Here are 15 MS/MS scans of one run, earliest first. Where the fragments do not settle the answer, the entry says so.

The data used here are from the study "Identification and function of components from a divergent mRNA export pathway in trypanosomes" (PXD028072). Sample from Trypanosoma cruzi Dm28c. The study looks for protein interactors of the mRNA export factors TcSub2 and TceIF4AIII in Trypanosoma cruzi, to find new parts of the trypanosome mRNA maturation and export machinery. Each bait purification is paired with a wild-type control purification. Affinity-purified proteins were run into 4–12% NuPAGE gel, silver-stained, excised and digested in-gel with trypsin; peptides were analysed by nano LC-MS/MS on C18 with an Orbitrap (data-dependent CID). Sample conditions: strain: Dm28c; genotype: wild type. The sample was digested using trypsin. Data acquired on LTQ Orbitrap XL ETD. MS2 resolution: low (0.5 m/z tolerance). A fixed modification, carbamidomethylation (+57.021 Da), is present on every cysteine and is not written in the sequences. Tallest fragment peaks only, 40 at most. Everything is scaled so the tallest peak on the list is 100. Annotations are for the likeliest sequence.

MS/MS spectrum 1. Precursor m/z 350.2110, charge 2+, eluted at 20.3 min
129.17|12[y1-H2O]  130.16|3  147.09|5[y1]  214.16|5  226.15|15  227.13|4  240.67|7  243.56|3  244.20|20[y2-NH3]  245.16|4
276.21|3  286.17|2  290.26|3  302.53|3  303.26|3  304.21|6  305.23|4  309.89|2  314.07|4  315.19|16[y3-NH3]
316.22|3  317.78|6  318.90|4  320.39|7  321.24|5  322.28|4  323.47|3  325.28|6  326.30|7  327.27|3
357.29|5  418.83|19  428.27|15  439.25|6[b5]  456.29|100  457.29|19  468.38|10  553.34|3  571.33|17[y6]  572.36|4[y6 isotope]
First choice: KAPAANK, 10%; else KGGVPNK, 10%; else something else, 80%
More than one peptide fits the precursor and some of the fragments.

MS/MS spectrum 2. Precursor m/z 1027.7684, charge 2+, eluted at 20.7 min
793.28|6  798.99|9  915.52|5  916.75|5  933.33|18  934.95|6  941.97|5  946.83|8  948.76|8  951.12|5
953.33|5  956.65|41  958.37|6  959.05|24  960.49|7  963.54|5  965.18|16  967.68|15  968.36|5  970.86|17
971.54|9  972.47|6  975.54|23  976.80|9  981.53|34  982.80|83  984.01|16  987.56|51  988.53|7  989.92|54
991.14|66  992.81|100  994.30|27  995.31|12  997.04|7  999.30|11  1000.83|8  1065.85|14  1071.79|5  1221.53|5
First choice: no peptide assigned

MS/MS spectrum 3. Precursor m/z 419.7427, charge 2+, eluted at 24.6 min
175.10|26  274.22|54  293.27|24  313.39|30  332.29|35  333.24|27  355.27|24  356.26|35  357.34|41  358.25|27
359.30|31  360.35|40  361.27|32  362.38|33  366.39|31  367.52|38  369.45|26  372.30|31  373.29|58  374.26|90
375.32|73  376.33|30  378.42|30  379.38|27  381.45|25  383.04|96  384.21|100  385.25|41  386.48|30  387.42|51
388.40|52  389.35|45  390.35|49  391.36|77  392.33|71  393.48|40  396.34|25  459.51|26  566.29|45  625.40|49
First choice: not identified

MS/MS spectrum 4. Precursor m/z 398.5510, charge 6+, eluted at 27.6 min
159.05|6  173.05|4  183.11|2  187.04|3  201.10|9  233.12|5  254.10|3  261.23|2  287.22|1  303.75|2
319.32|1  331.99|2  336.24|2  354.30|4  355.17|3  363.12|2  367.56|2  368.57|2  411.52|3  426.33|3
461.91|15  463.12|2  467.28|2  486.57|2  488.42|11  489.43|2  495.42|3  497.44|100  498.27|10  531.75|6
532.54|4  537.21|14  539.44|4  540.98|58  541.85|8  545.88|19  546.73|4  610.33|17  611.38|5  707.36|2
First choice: unidentified

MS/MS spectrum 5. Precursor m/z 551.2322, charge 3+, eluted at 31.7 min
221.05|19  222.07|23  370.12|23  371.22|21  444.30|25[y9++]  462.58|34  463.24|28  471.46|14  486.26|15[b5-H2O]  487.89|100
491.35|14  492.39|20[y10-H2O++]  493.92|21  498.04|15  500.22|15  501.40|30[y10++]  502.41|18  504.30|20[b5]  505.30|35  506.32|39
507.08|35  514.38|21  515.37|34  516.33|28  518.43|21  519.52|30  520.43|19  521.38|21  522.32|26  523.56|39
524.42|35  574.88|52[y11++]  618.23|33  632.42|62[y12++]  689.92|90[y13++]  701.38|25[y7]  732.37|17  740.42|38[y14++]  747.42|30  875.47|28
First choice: DGTDDFNSVGHSDSAK, 99%
Calculated monoisotopic mass: 1650.6758 Da
Protein match: Cytochrome b5-like protein (TCDM_14504, V5BDK0)
Taxon: Trypanosoma cruzi
Order taken from the database: D1-G2, S8-V9, G10-K16

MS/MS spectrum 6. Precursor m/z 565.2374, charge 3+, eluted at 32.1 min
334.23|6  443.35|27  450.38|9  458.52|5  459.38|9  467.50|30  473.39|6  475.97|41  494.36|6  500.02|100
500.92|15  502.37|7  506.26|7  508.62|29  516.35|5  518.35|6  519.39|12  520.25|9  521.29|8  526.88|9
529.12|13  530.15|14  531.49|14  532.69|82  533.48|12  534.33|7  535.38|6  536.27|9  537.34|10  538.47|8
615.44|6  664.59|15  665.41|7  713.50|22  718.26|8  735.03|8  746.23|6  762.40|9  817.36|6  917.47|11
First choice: no peptide assigned

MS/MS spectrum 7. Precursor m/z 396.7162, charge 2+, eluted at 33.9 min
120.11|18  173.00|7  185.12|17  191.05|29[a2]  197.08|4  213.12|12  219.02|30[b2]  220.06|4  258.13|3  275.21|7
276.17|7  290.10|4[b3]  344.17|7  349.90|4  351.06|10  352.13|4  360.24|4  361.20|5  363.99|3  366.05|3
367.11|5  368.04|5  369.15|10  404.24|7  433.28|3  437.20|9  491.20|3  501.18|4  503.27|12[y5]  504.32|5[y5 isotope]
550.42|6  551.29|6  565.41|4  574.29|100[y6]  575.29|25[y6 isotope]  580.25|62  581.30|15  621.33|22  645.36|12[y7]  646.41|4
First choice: FAAGDAIK, 75%; else something else, 25%

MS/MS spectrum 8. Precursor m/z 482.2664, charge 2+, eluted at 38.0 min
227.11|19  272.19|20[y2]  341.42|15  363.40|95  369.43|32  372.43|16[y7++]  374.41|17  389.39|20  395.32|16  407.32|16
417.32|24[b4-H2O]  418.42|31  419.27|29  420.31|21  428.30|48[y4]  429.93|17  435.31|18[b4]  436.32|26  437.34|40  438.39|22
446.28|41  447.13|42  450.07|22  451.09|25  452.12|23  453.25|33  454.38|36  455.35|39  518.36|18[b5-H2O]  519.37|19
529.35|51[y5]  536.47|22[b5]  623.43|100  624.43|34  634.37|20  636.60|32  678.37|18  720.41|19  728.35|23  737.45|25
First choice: YGTLTGVPR, 70%; else something else, 30%

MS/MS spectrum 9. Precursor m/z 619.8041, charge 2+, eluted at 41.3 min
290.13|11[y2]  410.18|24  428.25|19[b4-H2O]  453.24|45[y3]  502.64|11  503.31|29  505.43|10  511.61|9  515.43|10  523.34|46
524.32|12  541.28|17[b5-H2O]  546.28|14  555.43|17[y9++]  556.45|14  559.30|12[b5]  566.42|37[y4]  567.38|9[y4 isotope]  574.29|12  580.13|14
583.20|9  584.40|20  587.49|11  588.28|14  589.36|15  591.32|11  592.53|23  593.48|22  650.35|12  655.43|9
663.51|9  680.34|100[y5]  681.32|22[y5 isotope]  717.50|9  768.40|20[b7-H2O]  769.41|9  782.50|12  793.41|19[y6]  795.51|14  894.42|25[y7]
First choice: ESQTLNLYDR, 99%
Calculated monoisotopic mass: 1237.5939 Da
Order taken from the database: S2-Q3, D9-R10

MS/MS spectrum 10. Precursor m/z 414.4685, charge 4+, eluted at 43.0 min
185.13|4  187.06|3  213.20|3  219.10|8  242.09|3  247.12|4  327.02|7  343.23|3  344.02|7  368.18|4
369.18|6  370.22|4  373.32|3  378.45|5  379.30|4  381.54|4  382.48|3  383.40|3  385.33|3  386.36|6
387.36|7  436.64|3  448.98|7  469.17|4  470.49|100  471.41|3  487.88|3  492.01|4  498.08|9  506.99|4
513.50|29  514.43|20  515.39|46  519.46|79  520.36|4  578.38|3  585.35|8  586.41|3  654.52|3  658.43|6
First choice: unassigned

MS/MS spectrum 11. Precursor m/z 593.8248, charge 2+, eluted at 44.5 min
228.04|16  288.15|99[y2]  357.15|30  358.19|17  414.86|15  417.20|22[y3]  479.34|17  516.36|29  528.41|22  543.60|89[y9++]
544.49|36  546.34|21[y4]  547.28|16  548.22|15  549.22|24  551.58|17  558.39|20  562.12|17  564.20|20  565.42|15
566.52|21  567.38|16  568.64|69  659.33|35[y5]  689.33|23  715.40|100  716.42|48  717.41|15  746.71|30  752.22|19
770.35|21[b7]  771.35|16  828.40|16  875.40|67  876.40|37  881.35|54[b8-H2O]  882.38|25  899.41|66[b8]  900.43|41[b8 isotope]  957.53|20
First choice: TLQNALEELR, 65%; else something else, 35%

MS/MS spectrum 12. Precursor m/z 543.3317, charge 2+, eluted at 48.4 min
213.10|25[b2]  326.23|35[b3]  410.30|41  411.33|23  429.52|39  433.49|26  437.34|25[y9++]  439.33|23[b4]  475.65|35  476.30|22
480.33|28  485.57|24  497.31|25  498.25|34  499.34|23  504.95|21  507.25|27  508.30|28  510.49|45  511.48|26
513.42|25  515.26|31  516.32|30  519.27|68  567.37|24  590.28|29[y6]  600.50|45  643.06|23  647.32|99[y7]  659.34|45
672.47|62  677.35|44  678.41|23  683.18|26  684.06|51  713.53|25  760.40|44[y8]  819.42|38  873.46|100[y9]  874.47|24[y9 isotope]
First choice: IVLLGESAVGK, 80%; else something else, 20%

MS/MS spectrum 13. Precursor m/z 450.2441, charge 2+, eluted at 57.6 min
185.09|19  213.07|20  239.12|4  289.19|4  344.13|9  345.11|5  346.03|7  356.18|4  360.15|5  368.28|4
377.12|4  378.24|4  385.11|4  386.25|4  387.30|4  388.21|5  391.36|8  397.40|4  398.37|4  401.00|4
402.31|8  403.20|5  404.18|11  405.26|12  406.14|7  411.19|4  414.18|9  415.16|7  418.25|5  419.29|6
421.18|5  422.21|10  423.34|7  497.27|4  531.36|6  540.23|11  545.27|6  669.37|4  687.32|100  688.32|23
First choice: unassigned

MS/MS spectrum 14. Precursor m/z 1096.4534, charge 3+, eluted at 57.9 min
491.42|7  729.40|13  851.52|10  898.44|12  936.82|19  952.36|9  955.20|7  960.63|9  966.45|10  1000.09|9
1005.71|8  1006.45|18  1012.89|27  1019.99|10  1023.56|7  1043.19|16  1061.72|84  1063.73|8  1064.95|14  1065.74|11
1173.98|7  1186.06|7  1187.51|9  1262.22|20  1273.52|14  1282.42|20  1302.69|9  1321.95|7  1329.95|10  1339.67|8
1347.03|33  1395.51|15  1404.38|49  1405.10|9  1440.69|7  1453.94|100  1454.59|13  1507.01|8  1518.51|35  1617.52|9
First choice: none found

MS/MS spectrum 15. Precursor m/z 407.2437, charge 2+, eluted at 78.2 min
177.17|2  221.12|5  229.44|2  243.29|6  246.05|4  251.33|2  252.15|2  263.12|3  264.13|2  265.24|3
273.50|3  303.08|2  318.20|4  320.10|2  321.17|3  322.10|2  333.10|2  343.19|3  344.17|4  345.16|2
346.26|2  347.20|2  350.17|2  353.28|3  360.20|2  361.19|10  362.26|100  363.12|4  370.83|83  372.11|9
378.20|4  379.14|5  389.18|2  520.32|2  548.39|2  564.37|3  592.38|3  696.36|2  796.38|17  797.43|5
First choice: unassigned